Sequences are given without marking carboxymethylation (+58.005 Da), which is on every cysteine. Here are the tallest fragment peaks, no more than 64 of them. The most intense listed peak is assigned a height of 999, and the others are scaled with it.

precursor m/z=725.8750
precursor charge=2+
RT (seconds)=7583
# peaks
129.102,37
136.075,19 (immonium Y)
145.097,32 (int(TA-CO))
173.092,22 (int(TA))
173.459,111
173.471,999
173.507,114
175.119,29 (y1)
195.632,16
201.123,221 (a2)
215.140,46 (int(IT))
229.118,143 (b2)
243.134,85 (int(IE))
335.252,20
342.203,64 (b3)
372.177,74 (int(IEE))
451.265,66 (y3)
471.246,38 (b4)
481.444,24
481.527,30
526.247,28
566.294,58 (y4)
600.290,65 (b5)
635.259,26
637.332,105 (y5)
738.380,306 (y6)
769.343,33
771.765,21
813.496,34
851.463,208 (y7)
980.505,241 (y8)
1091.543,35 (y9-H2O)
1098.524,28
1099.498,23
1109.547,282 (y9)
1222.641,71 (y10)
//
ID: DIIEEITADYIR (prob. 99%)
Mods: none | Molecular formula: C64H103N15O23 | Calculated monoisotopic mass: 1449.7351 Da | Error: +0.2 ppm | Backbone bonds with an ion: 9 of 11 | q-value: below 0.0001 | Measured neutral mass: 1449.735 Da | Order taken from the database: D1-I2, Y10-I11

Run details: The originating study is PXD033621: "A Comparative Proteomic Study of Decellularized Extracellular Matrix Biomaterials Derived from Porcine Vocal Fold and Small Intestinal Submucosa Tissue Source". Organism(s): Sus scrofa. The sample: material: vocal fold; treatment: decellularized. Proteins were cut into peptides with trypsin. These spectra were measured on Orbitrap Fusion.